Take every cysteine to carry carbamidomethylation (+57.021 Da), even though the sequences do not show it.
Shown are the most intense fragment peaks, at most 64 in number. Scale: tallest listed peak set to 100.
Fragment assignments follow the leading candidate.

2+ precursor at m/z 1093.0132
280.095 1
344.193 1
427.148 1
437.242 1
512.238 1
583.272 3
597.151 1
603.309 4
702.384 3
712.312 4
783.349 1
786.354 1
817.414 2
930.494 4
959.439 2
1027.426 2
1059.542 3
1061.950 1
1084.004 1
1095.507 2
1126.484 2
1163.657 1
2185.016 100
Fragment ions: y5 = 603.309; y6 +V = 702.384; y7 +D = 817.414; y8 +L = 930.494; y9 +E = 1059.542; y17²⁺ = 959.439; b5 = 512.238; b6 +A = 583.272; b7 +E = 712.312; b8 +A = 783.349; b10 +ED = 1027.426; b11 +V = 1126.484; p-H2O²⁺ = 1084.004; p = 2185.016
Potential peptides:
- APVEDAEAEDVELDVEDIAR (prob. 99%)
Monoisotopic mass: 2184.0070 Da
Mass error: +2.2 ppm
Explained intensity: 92%
Backbone bonds with an ion: 11 of 19
Protein: 5-methylcytosine-specific restriction enzyme MRR (CCNA_00658, A0A0H3C4A5)
Position in protein: 175-194
Order taken from the database: A1-V3, E4-D5, E9-D10, E16-R20

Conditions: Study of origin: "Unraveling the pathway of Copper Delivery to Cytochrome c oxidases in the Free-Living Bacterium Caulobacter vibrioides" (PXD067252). The sample originates from Caulobacter vibrioides NA1000. Conditions of this sample: strain: NA1000; material: whole cells. Digested with trypsin. These spectra were measured on timsTOF Pro.